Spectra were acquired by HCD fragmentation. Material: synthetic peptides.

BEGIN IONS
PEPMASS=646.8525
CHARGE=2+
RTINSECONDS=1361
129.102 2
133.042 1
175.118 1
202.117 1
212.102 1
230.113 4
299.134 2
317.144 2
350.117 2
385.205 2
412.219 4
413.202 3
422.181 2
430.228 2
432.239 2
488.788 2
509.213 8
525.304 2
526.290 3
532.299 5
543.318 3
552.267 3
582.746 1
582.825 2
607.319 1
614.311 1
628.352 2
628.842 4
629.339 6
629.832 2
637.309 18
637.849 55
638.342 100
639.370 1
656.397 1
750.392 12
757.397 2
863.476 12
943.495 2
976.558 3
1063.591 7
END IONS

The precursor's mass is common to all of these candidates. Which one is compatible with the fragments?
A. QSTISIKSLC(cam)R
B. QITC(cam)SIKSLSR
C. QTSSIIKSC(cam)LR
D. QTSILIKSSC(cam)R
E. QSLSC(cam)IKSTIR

Option: D; peptide: QTSILIKSSC(cam)R.

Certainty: 99%
Interpreted peaks: 638.342 -> prec-NH3++, 637.849 -> prec-H2O++, 637.309 -> y_5, 750.392 -> y_6, 863.476 -> y_7, 509.213 -> y_4, 1063.591 -> y_9, 532.299 -> y_9++, 230.113 -> b_2, 412.219 -> b_4-H2O, 413.202 -> b_4-NH3, 526.290 -> b_5-NH3, 543.318 -> b_5, 976.558 -> y_8, 525.304 -> b_5-H2O, 430.228 -> b_4, 582.825 -> y_10++, 299.134 -> b_3-H2O, 317.144 -> b_3, 422.181 -> y_3, 432.239 -> y_7++, 488.788 -> y_8++, 212.102 -> b_2-H2O, 133.042 -> immonium C(cam), 202.117 -> a_2, 175.118 -> y_1, 639.370 -> b_6-NH3, 656.397 -> b_6